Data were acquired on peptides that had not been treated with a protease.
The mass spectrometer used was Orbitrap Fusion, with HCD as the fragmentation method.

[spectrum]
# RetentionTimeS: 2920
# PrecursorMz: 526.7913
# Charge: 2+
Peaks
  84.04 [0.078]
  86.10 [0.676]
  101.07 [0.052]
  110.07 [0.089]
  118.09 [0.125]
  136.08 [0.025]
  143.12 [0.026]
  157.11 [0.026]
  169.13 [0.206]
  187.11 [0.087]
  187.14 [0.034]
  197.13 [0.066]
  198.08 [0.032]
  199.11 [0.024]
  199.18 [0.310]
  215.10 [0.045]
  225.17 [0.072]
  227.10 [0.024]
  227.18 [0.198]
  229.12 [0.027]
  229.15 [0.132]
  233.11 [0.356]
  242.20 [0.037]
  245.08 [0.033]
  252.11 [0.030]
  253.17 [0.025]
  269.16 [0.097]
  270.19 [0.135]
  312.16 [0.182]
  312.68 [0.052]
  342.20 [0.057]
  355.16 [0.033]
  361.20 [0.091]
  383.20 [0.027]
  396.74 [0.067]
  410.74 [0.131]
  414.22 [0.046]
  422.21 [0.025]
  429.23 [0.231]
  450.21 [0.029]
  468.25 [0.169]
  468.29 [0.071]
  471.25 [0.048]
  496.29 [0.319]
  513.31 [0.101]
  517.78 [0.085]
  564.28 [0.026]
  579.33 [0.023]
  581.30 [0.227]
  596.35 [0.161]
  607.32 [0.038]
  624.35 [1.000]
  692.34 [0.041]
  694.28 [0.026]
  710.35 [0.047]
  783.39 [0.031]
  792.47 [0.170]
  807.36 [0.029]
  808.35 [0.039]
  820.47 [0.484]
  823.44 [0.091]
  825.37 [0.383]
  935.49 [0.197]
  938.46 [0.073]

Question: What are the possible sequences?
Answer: RLPEQPVDV (confidence 0.99)

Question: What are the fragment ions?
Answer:
| m/z | ion |
|---|---|
| 118.09 | y1 |
| 233.11 | y2 |
| 429.23 | y4 |
| 783.39 | y7 |
| 270.19 | b2 |
| 496.29 | b4 |
| 624.35 | b5 |
| 312.68 | b5^2 |
| 361.20 | b6^2 |
| 820.47 | b7 |
| 410.74 | b7^2 |
| 935.49 | b8 |
| 468.25 | b8^2 |
| 215.10 | y2-H2O |
| 253.17 | b2-NH3 |
| 607.32 | b5-NH3 |
| 242.20 | a2 |
| 468.29 | a4 |
| 596.35 | a5 |
| 792.47 | a7 |
| 517.78 | parent-H2O^2 |
| 169.13 | PV-CO internal |
| 197.13 | PV internal |
| 199.11 | PE-CO internal |
| 227.10 | PE internal |
| 312.16 | PVD internal |
| 355.16 | PEQ internal |
| 84.04 | imm(E-H2O) |
| 86.10 | imm(L/I) |
| 101.07 | imm(Q) |
Likely also present: LLDEPTNHL, charge 2, m/z 526.28; its peaks: b2 227.18, y2 269.16, b3 342.20, y3 383.20, b4 471.25, y5 581.30, y6 710.35, y7 825.37, y8 938.46